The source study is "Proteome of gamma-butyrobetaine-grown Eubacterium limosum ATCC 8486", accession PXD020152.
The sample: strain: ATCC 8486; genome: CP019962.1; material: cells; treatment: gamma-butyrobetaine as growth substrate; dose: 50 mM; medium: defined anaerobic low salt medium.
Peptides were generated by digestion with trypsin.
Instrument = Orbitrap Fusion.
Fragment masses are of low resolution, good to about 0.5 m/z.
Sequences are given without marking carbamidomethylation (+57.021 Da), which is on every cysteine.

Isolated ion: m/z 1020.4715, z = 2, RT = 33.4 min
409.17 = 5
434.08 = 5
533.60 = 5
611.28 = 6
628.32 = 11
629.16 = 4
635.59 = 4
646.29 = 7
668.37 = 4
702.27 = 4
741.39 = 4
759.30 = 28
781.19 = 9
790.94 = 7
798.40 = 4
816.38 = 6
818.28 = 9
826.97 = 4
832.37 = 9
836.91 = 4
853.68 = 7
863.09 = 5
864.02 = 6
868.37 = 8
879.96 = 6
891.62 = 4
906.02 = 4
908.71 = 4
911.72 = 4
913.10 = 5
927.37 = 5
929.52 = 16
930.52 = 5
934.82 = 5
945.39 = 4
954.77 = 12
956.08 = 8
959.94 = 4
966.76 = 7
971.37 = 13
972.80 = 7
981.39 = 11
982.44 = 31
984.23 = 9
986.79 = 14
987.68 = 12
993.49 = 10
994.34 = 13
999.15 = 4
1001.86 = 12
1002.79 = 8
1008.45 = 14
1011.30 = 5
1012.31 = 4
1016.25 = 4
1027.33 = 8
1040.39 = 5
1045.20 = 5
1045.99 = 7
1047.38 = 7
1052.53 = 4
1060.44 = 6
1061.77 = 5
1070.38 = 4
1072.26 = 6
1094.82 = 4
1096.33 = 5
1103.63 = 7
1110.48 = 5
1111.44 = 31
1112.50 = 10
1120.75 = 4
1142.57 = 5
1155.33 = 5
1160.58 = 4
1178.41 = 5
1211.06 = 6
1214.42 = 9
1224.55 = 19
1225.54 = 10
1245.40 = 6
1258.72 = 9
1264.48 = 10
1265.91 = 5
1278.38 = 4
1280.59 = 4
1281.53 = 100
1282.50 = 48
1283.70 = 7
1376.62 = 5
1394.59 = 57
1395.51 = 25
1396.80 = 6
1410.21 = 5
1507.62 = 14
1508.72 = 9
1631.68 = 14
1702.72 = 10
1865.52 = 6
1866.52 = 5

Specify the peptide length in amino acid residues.
A total of 19 residues.

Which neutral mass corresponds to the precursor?
Mass (neutral) 2038.928 Da, computed as (m/z − 1.00728) × 2.

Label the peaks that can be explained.
409.17: y(3) | 781.19: y(7) | 868.37: y(8) | 982.44: y(9) | 1111.44: y(10) | 1224.55: y(11) | 1281.53: y(12) | 1394.59: y(13) | 1507.62: y(14) | 646.29: b(6) | 759.30: b(7) | 816.38: b(8) | 929.52: b(9) | 1631.68: b(16) | 1702.72: b(17) | 1264.48: y(12)-NH3 | 1376.62: y(13)-H2O | 628.32: b(6)-H2O | 741.39: b(7)-H2O | 798.40: b(8)-H2O | 1040.39: b(10)-H2O | 629.16: b(6)-H2O+i | 930.52: b(9)+i | 1112.50: y(10)+i | 1225.54: y(11)+i | 1282.50: y(12)+i | 1395.51: y(13)+i | 1508.72: y(14)+i

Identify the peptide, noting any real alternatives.
GCDSLIIGLENSDDAAAYR
Confidence: high

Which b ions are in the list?
b6, b7, b8, b9, b16 and b17.